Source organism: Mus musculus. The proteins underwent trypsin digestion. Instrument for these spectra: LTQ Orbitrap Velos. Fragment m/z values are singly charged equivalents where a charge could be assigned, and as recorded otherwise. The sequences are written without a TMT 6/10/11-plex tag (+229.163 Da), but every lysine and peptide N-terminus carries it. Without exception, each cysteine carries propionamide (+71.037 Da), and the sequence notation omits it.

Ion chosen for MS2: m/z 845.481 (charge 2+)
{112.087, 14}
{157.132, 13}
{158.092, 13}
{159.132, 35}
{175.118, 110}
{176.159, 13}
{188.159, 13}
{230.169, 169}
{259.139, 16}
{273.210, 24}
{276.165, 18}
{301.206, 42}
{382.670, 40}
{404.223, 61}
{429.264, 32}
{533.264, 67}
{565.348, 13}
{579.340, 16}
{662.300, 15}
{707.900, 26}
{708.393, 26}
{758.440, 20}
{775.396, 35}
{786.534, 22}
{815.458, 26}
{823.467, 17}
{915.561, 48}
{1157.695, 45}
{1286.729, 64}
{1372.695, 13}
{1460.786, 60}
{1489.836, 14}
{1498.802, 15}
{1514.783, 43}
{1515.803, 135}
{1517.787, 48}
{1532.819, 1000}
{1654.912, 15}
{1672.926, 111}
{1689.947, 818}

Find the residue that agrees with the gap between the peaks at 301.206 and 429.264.
Peak-to-peak difference 128.058; matches glutamine (Q), residue mass 128.059.

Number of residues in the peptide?
Its length is 10 residues.

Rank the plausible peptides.
1. AQKELEEQTR	very high, 99%

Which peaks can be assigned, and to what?
112.087 -> Imm-R-NH3, 158.092 -> y1-NH3, 175.118 -> y1, 230.169 -> cleaved tag, 259.139 -> y2-NH3, 273.210 -> a1, 276.165 -> y2, 301.206 -> b1, 404.223 -> y3, 429.264 -> b2, 533.264 -> y4, 662.300 -> y5, 707.900 -> b8++, 775.396 -> y6, 915.561 -> b4, 1157.695 -> b6, 1286.729 -> b7, 1498.802 -> b9-NH3, 1689.947 -> prec

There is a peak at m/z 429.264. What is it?
m/z 429.264, ion b2, the first 2 residues (AQ), charge 1+.

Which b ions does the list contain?
b1, b2, b4, b6, b7 and b8.

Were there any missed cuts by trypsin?
The sequence shows 1: after K3.

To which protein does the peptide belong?
Radixin (Rdx, P26043), residues 361 to 370.